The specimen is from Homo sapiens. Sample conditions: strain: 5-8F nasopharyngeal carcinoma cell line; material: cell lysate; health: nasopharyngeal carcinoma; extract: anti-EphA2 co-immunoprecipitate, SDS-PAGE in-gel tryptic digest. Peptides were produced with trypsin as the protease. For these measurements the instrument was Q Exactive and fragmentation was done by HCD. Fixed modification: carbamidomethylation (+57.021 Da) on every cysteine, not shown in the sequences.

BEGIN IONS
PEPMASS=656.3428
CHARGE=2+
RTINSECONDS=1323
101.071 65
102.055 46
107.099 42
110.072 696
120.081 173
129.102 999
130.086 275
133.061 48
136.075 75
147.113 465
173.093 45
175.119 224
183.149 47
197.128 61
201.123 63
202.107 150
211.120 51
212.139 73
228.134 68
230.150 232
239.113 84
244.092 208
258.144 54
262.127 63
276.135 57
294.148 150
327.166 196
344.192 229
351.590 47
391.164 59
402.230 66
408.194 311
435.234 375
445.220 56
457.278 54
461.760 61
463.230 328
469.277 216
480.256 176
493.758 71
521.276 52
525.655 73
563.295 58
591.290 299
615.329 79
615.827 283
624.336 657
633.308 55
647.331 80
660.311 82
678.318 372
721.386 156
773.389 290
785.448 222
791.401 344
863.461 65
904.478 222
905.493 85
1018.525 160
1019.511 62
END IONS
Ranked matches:
* (pyro)-QLTHQSIINM(ox)K 99%
Modifications: cyclisation to pyroglutamate on the N-terminus and oxidation on M10
Elemental formula: C56H94N16O18S
Calculated mass: 1310.6653 Da
Precursor mass error: +4.4 ppm
Share of listed intensity explained: 76%
Bonds covered: 8 of 10
Protein's organism: Homo sapiens
Observed mass: 1310.671 Da
Stretches of unproven order: Q1-T3
Annotation: 101.071 immonium Q, 110.072 immonium H, 129.102 y(1)-H2O, 130.086 y(1)-NH3, 147.113 y(1), 197.128 a(2), 201.123 int. SI, 211.120 int. TH-CO, 228.134 int. IN, 230.150 y(2)-CH4SO, 239.113 int. TH, 276.135 y(2)-H2O, 294.148 y(2), 344.192 y(3)-CH4SO, 391.164 y(3)-NH3, 408.194 y(3), 435.234 a(4), 445.220 b(4)-H2O, 457.278 y(4)-CH4SO, 461.760 y(8)-CH4SO²⁺, 463.230 b(4), 480.256 int. LTHQ, 493.758 y(8)²⁺, 521.276 y(4), 563.295 a(5), 591.290 b(5), 624.336 parent-CH4SO²⁺, 647.331 parent-H2O²⁺, 660.311 b(6)-H2O, 678.318 b(6), 721.386 y(6), 773.389 b(7)-H2O, 785.448 y(7)-CH4SO, 791.401 b(7), 904.478 b(8), 1018.525 b(9)